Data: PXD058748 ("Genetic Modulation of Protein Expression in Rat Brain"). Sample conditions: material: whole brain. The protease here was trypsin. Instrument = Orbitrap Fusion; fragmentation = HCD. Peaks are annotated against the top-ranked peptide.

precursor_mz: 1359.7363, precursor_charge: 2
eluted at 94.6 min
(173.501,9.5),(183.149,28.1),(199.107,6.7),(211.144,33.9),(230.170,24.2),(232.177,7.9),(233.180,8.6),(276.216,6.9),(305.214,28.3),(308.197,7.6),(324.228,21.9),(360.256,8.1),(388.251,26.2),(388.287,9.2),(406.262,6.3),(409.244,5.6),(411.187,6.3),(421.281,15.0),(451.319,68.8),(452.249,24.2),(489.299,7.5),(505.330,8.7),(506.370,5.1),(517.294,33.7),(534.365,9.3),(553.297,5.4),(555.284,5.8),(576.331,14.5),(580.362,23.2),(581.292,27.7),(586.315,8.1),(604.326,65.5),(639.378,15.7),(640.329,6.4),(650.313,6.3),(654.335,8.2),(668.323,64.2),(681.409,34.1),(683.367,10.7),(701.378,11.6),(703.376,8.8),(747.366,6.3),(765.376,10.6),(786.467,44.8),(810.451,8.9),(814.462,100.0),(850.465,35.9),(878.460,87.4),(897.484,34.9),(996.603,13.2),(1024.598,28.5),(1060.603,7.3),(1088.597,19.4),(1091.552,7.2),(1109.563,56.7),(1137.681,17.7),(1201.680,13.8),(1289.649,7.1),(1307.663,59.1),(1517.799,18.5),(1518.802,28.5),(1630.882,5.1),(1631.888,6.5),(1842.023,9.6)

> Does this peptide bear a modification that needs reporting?
Yes. On the peptide: a TMTpro tag on the N-terminus, oxidation on M1 and a TMTpro tag on K19.

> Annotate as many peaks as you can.
451.319 → y1
580.362 → y2
681.409 → y3
810.451 → y4
897.484 → y5
1109.563 → y7
1307.663 → y9
654.335 → y9++
1517.799 → y11
1630.882 → y12
452.249 → b1
581.292 → b2
668.323 → b3
765.376 → b4
878.460 → b5
1088.597 → b7
1201.680 → b8
1091.552 → y7-H2O
1289.649 → y9-H2O
517.294 → b2-CH4SO
604.326 → b3-CH4SO
650.313 → b3-H2O
701.378 → b4-CH4SO
747.366 → b4-H2O
814.462 → b5-CH4SO
1024.598 → b7-CH4SO
1137.681 → b8-CH4SO
553.297 → a2
640.329 → a3
850.465 → a5
1060.603 → a7
183.149 → internal PI-CO
199.107 → internal PT
211.144 → internal PI
308.197 → internal PIP
324.228 → internal IPI
409.244 → internal PLPT
411.187 → internal PTPD
421.281 → internal PIPI
534.365 → internal PIPIL
305.214 → whole tag
1518.802 → y11 13C
1631.888 → y12 13C

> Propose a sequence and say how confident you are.
(+304.21)-M(+15.99)ESPIPILPLPTPDSETEK(+304.21), 99%

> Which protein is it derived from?
Septin-5 (Septin5, Q9JJM9), residues 325 to 343; the same sequence is also encoded elsewhere (other genes: 1).

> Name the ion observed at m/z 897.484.
Ion y5 is the peak at m/z 897.484: the last 5 residues (SETEK), charge 1+.

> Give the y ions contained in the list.
y1, y2, y3, y4, y5, y7, y9, y11 and y12.